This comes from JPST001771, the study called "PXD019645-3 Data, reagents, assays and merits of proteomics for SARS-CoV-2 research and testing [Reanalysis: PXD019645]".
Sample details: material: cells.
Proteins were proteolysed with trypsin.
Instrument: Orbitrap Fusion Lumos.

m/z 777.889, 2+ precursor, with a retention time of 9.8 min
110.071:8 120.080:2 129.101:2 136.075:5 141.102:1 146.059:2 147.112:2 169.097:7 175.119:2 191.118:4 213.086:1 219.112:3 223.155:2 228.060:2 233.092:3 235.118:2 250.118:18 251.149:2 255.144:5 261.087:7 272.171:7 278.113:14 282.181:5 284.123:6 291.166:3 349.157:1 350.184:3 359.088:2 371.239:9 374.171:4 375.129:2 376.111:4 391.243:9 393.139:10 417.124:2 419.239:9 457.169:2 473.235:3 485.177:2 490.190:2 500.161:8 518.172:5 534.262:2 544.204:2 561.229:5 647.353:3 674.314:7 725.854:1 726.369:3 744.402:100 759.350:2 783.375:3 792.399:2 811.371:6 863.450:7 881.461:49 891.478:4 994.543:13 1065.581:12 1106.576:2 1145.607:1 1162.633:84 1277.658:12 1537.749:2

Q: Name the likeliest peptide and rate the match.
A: NYDPALHPFEVPR
Confidence in the match: 99%

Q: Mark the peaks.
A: 110.071 [Imm-H], 120.080 [Imm-F], 136.075 [Imm-Y], 141.102 [PA-CO internal], 169.097 [PA internal], 175.119 [y_1], 213.086 [DP internal], 223.155 [LH-CO internal], 235.118 [HP internal], 250.118 [a_2], 251.149 [LH internal], 255.144 [y_2-NH3], 261.087 [b_2-NH3], 272.171 [y_2], 278.113 [b_2], 282.181 [PAL internal], 284.123 [DPA internal], 371.239 [y_3], 374.171 [PFE internal], 375.129 [b_3-H2O], 376.111 [b_3-NH3], 393.139 [b_3], 419.239 [PALH internal], 473.235 [PFEV internal], 490.190 [b_4], 544.204 [b_5-NH3], 561.229 [b_5], 647.353 [y_5], 674.314 [b_6], 744.402 [y_6], 783.375 [a_7], 811.371 [b_7], 863.450 [y_7-H2O], 881.461 [y_7], 994.543 [y_8], 1065.581 [y_9], 1145.607 [y_10-NH3], 1162.633 [y_10], 1277.658 [y_11]

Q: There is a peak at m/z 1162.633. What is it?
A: Peak at m/z 1162.633, assigned y_10: the last 10 residues (PALHPFEVPR), charge 1+.

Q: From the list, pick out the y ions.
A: y1, y2, y3, y5, y6, y7, y8, y9, y10 and y11.

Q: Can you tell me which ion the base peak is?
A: mz=744.402; ion=y_6; description=the last 6 residues (PFEVPR), charge 1+